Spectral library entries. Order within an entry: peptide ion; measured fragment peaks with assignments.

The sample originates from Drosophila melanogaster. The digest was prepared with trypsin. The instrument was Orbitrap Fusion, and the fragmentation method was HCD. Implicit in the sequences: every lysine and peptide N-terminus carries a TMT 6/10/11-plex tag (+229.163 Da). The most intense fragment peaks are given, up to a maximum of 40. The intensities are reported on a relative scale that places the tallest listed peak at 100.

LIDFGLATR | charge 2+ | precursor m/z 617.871
120.081 [6] [imm(F)] 158.093 [14] [y1-NH3] 173.092 [5] [internal AT] 175.119 [46] [y1]
188.160 [5] 230.170 [72] [cleaved tag] 259.140 [19] [y2-NH3] 276.167 [6] [y2]
312.167 [5] 315.259 [28] [a1] 318.181 [5] [internal FGL] 320.124 [5] [internal DFG]
330.177 [11] [y3-NH3] 343.254 [44] [b1] 433.209 [5] [internal IDFG] 456.339 [15] [b2]
517.310 [7] [y5] 571.366 [74] [b3] 596.360 [6] 609.369 [7]
664.379 [100] [y6] 718.435 [10] [b4] 775.456 [54] [b5] 779.406 [15] [y7]
860.546 [9] [a6] 861.549 [10] [a6 isotope] 888.541 [21] [b6] 889.544 [23] [b6 isotope]
892.490 [20] [y8] 893.493 [23] [y8 isotope] 959.578 [10] [b7] 960.581 [14]
1005.575 [8] 1006.578 [13] 1060.584 [6] 1062.593 [6]
1076.611 [13] 1077.612 [42] 1078.613 [47] 1080.621 [46]
Reliability: very strong, 99%

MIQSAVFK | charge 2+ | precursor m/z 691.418
120.081 [5] [imm(F)] 175.119 [4] 176.160 [5] 186.153 [4]
188.160 [7] 230.170 [100] [cleaved tag] 248.181 [5] 333.216 [27] [a1]
361.210 [66] [b1] 376.275 [45] [y1] 406.200 [4] 446.300 [12] [a2]
474.294 [35] [b2] 489.360 [3] 523.344 [46] [y2] 557.654 [3]
574.358 [7] [a3] 602.353 [31] [b3] 622.412 [23] [y3] 661.390 [5] [a4]
671.375 [3] [b4-H2O] 682.412 [5] [p-H2O^2+] 682.906 [6] [p-NH3^2+] 689.385 [23] [b4]
693.449 [17] [y4] 732.428 [8] [a5] 742.412 [7] [b5-H2O] 760.422 [37] [b5]
780.482 [33] [y5] 831.497 [5] [a6] 859.491 [33] [b6] 891.513 [7] [y6-NH3]
908.541 [26] [y6] 1006.559 [12] [b7] 1021.625 [24] [y7] 1024.569 [3]
1152.664 [11] 1223.701 [23] 1224.702 [43] 1226.709 [32]
Reliability: very strong, 99%